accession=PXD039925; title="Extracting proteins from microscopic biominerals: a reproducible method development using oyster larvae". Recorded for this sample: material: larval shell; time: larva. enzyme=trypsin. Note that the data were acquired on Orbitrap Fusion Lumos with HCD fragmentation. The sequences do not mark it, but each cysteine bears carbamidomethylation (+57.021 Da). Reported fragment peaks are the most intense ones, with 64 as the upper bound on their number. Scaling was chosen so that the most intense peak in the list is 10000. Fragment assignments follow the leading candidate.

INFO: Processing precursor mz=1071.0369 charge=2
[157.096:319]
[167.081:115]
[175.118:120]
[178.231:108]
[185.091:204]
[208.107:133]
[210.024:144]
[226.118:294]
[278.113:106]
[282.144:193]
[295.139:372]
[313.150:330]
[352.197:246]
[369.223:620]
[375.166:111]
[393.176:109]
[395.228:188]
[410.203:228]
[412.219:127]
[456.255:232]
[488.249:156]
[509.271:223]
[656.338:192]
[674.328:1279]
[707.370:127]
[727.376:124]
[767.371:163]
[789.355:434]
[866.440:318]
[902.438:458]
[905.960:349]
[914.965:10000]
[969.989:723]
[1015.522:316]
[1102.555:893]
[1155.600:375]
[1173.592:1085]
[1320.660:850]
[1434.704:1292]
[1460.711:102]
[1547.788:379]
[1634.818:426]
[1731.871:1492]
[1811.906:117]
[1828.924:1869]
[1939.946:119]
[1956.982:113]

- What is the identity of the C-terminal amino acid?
  Arginine [R].

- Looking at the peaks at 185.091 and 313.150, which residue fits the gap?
  Subtraction gives 128.059, which matches the residue mass of glutamine (Q) (128.059).

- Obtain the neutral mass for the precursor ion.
  The value is 2140.059 Da, the product of (m/z − 1.00728) and 2.

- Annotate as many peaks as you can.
  y1 175.118, y3 369.223, y4 456.255, y6 674.328, y7 789.355, y8 902.438, y9 1015.522, y10 1102.555, y11 1173.592, y12 1320.660, y13 1434.704, y14 1547.788, y15 1634.818, y16 1731.871, y16^2 866.440, y17 1828.924, y17^2 914.965, y18 1956.982, b2 185.091, b3 313.150, b4 410.203, b7 707.370, y3-NH3 352.197, y17-NH3 1811.906, y17-H2O^2 905.960, y18-NH3 1939.946, y18-H2O^2 969.989, b2-H2O 167.081, b3-H2O 295.139, b4-NH3 393.176, a2 157.096, int PQ 226.118, int PPS 282.144, int PPSL 395.228, int PSLN 412.219, int PPSLN 509.271, int PPSLNF 656.338

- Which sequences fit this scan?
  SPQPPSLNFASLLDSMSPPR (firm, 99%)

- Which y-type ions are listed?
  y1, y3, y4, y6, y7, y8, y9, y10, y11, y12, y13, y14, y15, y16, y17 and y18.

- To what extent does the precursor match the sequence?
  With a calculated m/z of 1071.0384, the error comes to -1.4 ppm.

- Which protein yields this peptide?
  Uncharacterized protein (A0A8W8MPE9, Magallana gigas), residues 120 to 139.

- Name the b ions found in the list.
  b2, b3, b4 and b7.